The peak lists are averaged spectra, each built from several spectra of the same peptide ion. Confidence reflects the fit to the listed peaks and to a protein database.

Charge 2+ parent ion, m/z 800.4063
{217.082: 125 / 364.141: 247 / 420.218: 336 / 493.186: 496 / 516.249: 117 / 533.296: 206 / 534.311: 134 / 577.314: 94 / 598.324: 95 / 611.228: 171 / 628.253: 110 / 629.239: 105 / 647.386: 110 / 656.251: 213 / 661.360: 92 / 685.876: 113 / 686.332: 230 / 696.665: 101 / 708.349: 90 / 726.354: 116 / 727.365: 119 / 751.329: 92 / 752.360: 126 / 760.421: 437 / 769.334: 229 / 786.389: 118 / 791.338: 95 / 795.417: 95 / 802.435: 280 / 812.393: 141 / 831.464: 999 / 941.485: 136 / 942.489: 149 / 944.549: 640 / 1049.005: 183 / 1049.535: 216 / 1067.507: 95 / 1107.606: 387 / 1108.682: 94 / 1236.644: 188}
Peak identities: y3 = 420.22 | y4 = 533.30 | y6 = 760.42 | y7 = 831.46 | y8 = 944.55 | y9 = 1107.61 | y10 = 1236.64 | b2 = 217.08 | b3 = 364.14 | b4 = 493.19 | b5 = 656.25 | b6 = 769.33 | b9 = 1067.51 | b6-H2O = 751.33 | a5 = 628.25
Sequence: SEFEYLANLLWSK [confident]
PTMs: none
Elemental formula: C76H110N16O22
Explained intensity: 59%
Backbone bonds with an ion: 8 of 12

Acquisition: The sample was sourced from Zea mays. Peptide fragmentation: CID.